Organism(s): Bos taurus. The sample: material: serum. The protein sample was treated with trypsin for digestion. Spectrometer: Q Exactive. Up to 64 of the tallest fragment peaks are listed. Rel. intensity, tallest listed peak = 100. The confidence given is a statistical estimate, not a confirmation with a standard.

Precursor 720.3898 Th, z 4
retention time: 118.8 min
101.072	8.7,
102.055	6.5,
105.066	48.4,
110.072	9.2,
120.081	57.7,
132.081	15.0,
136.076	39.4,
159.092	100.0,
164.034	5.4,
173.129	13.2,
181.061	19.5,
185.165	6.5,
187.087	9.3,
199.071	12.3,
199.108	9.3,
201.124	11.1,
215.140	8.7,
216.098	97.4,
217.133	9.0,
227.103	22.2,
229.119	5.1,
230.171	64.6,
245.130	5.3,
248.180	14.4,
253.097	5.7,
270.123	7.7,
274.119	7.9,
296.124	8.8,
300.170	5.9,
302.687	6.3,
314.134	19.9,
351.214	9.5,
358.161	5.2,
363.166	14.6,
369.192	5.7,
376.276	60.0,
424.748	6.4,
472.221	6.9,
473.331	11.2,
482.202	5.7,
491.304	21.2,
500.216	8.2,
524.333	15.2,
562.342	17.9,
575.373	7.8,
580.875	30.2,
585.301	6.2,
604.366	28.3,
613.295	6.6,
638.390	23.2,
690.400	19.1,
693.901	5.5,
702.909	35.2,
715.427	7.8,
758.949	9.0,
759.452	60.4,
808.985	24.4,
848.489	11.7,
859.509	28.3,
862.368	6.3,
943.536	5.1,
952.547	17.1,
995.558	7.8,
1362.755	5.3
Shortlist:
1. SQFPESWLWTVIEDLK[+229.1629]QADK[+229.1629] (0.99)
Molecular formula: C128[13C]8H206N28[15N]2O38
Mass error: -0.6 ppm
Matched intensity: 73%
Bond coverage: 15 of 19
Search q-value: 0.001
Protein's organism: Bos taurus
Peak labels: imm. W (159.09), b2 (216.10), tag ion (230.17), y9^2+ (759.45), y1 (376.28), imm. F (120.08), y8^2+ (702.91), y6^2+ (580.88), y11^2+ (859.51), y10^2+ (808.99), y7^2+ (638.39), int. PE (227.10), y2 (491.30), int. PES (314.13), y4 (690.40), y3 (562.34), y12^2+ (952.55), y5^2+ (524.33), b3 (363.17), int. TV-CO (173.13), b2-NH3 (199.07), int. TV (201.12), int. PE-CO (199.11), int. FP-CO (217.13), int. PES-H2O (296.12), imm. Q (101.07), int. PESW (500.22), int. SW (274.12), int. PESWL (613.30), imm. E (102.06), b7 (862.37), int. WL (300.17), y8-H2O^2+ (693.90), int. FP (245.13), int. IED (358.16), int. DL (229.12), y12-H2O^2+ (943.54)